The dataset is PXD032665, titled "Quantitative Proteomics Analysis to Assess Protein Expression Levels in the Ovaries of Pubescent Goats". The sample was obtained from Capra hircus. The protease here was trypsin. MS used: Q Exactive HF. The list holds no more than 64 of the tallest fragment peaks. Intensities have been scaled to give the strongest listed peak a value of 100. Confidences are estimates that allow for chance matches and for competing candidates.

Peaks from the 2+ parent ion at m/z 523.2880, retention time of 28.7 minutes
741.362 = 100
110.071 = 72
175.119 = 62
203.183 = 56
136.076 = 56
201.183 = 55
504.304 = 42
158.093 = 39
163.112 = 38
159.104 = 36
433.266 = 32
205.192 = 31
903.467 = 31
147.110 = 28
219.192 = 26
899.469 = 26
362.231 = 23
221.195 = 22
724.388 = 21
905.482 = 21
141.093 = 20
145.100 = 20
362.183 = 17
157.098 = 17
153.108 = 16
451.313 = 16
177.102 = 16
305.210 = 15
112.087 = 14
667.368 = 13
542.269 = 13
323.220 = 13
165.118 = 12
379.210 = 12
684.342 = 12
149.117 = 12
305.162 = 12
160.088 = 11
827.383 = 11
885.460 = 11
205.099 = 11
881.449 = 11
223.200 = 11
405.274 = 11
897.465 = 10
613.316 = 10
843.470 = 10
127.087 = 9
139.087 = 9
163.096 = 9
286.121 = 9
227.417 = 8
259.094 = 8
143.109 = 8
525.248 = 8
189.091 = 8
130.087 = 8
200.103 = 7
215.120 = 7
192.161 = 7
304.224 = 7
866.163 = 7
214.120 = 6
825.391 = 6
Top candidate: [iTRAQ8plex]-GAAYGFR (secure)
Calculated mass: 1044.5659 Da
Mass error: -4.3 ppm
Bond coverage: 6 of 6
Observed mass: 1044.561 Da
Order taken from the database: none
Labelled peaks: imm R-NH3 = 112.087, imm Y = 136.076, y1-NH3+ = 158.093, y1+ = 175.119, y2-NH3+ = 305.162, tag ion = 305.210, y3-NH3+ = 362.183, b1+ = 362.231, y3+ = 379.210, a2+ = 405.274, b2+ = 433.266, b3+ = 504.304, y4-NH3+ = 525.248, y4+ = 542.269, y5+ = 613.316, b4+ = 667.368, y6+ = 684.342, b5+ = 724.388